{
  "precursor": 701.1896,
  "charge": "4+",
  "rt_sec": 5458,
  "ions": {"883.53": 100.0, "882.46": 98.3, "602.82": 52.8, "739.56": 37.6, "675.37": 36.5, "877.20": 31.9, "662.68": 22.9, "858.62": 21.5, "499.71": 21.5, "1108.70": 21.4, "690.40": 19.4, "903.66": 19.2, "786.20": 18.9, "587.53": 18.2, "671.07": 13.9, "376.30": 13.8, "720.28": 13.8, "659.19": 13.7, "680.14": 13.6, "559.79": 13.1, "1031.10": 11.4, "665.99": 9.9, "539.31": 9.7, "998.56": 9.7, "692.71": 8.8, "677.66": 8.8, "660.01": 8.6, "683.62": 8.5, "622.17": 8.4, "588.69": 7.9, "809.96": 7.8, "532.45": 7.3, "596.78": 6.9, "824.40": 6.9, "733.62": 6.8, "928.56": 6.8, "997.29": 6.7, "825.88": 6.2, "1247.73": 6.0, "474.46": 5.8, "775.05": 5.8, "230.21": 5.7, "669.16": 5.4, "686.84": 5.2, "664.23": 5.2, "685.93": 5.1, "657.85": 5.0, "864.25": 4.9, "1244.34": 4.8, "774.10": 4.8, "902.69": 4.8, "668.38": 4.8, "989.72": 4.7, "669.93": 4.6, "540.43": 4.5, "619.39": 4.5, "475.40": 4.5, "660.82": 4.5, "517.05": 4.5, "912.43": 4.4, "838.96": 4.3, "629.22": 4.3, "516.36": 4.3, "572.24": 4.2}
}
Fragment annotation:
- 376.30: y1
- 474.46: y4 2+
- 499.71: b5 2+
- 587.53: b1
- 588.69: b1 iso1
- 602.82: y9 3+
- 733.62: y2
- 739.56: y13 3+
- 774.10: y7 2+
- 882.46: b4
Ranking:
  (+229.16)-K(+229.16)PPTDEELK(+229.16)ETIK(+229.16)K(+229.16) | fairly high, 95%
Modifications: a TMT 6/10/11-plex tag on the N-terminus, a TMT 6/10/11-plex tag on K1, a TMT 6/10/11-plex tag on K9, a TMT 6/10/11-plex tag on K13 and a TMT 6/10/11-plex tag on K14; Bonds covered: 7 of 13; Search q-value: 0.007; Stretches of unproven order: P2-T4, L8-E10, T11-I12

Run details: The sample originates from Homo sapiens. Sample details: run type: fraction series; material: hiPSC-derived pancreatic endocrine cells and adult pancreatic islets (mixed in TMT pool); extract: basic pH reversed-phase peptide fraction. Protein digestion was performed with trypsin. Measured on Orbitrap Fusion (CID). Fragment m/z values are accurate only to about 0.5.